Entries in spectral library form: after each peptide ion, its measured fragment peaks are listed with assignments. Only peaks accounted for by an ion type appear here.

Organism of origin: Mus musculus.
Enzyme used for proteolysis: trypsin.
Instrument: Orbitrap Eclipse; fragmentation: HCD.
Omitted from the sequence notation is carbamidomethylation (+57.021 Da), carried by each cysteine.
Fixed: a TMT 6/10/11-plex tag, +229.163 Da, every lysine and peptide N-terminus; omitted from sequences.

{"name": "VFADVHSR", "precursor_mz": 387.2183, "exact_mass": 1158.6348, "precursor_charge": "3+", "ms2": [[230.170,999,"whole tag"],[110.071,975,"imm(H)"],[329.238,819,"b1"],[262.151,646,"y2"],[476.307,525,"b2"],[301.244,504,"a1"],[200.108,439,"y3^2+"],[399.210,413,"y3"],[175.119,403,"y1"],[120.081,390,"imm(F)"],[662.370,379,"b4"],[547.344,181,"b3"],[158.092,136,"y1-NH3"],[225.098,136,"int HS"],[448.312,125,"a2"],[191.103,116,"y3-H2O^2+"],[498.278,112,"y4"],[237.134,108,"int VH"],[382.183,99,"y3-NH3"],[245.124,87,"y2-NH3"],[381.199,73,"y3-H2O"],[519.349,63,"a3"],[613.305,55,"y5"],[244.140,50,"y2-H2O"],[112.087,39,"imm(R-NH3)"],[209.140,35,"int VH-CO"]]}
Match confidence: confident, 99%

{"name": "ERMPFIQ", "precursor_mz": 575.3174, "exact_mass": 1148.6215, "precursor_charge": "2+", "ms2": [[629.328,999,"b3-NH3"],[230.170,913,"whole tag"],[331.218,552,"a1"],[498.287,488,"b2-NH3"],[147.076,448,"y1"],[873.448,413,"b5-NH3"],[445.741,382,"b5^2+"],[862.480,379,"a5"],[890.475,254,"b5"],[372.207,186,"b4^2+"],[260.160,175,"y2"],[359.213,140,"b1"],[515.313,138,"b2"],[502.283,130,"b6^2+"]]}
Match confidence: confident, 99%

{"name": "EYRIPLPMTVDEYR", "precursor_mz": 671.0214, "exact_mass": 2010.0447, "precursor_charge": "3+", "ms2": [[230.170,999,"whole tag"],[338.182,957,"y2"],[175.119,800,"y1"],[661.351,678,"b3-NH3"],[773.422,643,"b11^2+ iso1"],[1010.460,615,"y8"],[339.692,599,"b3^2+"],[467.225,589,"y3"],[359.213,565,"b1"],[136.076,494,"imm(Y)"],[772.921,378,"b11^2+"],[1221.599,322,"y10 iso1"],[1220.595,272,"y10"],[158.092,261,"y1-NH3"],[782.368,256,"y6"],[321.156,207,"y2-NH3"],[501.303,207,"b6^2+"],[331.218,202,"a1"],[913.407,183,"y7"],[330.148,175,"int PMT"],[201.106,167,"int PM-CO"],[522.276,166,"b2"],[229.100,145,"int PM"]]}
Match confidence: confident, 99%

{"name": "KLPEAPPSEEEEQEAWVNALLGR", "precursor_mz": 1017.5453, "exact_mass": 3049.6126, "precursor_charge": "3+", "ms2": [[230.170,999,"whole tag"],[587.428,675,"b1"],[463.807,618,"b4^2+"],[926.607,579,"b4"],[700.512,447,"b2"],[997.643,424,"b5"],[499.326,412,"b5^2+"],[175.119,377,"y1"],[999.572,329,"y9"],[928.536,243,"y8"],[643.388,219,"y6"],[898.612,218,"a4"],[547.852,218,"b6^2+"],[350.760,210,"b2^2+"],[969.648,205,"a5"],[742.457,199,"y7"],[227.102,191,"int PE"],[294.218,182,"b1^2+"],[1128.615,175,"y10"],[1256.663,168,"y11"],[159.092,158,"imm(W)"],[411.187,152,"int PPSE"],[232.140,148,"y2"],[559.433,144,"a1"],[1385.714,140,"y12"],[672.517,140,"a2"],[298.140,139,"int PEA"],[540.230,127,"int PPSEE"]]}
Match confidence: confident, 99%

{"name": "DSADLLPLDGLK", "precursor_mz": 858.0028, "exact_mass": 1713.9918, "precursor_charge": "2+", "ms2": [[230.170,999,"whole tag"],[618.293,818,"b4"],[376.276,463,"y1"],[546.381,382,"y3"],[731.377,301,"b5"],[872.548,255,"y6 iso1"],[871.545,235,"y6"],[844.461,177,"b6"],[345.197,175,"b1"],[432.229,87,"b2"],[404.234,74,"a2"],[661.408,71,"y4"],[703.382,57,"a5"],[503.267,56,"b3"]]}
Match confidence: confident, 99%